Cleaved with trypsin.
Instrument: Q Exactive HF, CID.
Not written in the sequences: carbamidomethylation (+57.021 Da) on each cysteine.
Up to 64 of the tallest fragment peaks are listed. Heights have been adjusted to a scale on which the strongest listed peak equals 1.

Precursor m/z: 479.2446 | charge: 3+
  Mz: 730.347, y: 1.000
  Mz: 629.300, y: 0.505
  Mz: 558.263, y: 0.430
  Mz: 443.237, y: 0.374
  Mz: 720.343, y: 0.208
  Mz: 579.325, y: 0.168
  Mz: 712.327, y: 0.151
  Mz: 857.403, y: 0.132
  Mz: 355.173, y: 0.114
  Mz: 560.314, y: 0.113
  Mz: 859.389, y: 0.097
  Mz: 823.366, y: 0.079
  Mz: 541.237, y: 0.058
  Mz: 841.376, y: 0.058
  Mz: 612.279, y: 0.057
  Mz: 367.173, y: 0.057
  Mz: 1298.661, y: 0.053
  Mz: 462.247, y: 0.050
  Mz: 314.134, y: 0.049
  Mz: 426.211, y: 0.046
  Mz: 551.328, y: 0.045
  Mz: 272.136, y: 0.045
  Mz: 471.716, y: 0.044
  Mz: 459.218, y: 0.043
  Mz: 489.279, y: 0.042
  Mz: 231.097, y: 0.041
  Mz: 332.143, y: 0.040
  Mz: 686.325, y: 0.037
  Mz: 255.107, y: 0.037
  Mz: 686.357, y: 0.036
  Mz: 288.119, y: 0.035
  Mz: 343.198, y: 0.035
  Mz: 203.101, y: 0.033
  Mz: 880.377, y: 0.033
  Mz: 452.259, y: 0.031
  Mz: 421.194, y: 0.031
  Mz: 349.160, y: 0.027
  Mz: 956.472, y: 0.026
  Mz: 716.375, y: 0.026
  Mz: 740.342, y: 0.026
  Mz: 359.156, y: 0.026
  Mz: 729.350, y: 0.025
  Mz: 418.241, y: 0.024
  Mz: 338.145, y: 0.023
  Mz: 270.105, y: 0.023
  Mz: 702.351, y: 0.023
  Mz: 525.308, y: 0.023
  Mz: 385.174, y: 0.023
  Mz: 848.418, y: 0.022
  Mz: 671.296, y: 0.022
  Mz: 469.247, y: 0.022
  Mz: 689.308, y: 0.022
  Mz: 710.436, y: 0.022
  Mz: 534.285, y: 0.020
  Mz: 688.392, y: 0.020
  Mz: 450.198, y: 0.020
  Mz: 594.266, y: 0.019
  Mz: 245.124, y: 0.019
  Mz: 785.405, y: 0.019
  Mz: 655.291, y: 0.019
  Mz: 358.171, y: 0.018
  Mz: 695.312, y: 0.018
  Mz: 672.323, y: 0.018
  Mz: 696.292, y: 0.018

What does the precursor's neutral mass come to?
1434.712 Da, i.e. (m/z − 1.00728) × 3.

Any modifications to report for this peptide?
None.

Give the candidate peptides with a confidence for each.
HGATLVHCAAGVSR
Reliability: secure

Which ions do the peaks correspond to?
y2-NH3 = 245.124; b4-H2O = 349.160; b4 = 367.173; y4 = 418.241; b5-H2O = 462.247; y5 = 489.279; a6 = 551.328; y6 = 560.314; b6 = 579.325; a7 = 688.392; b7 = 716.375; y7 = 720.343; y8 = 857.403; y9 = 956.472; y13 = 1298.661

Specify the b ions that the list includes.
b4, b6 and b7.

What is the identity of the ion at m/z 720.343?
m/z 720.343, ion y7, the last 7 residues (CAAGVSR), charge 1+.

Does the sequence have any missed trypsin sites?
There are none.

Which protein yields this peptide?
Dual specificity protein phosphatase 14 (Dusp14, Q9JLY7), residues 104 to 117.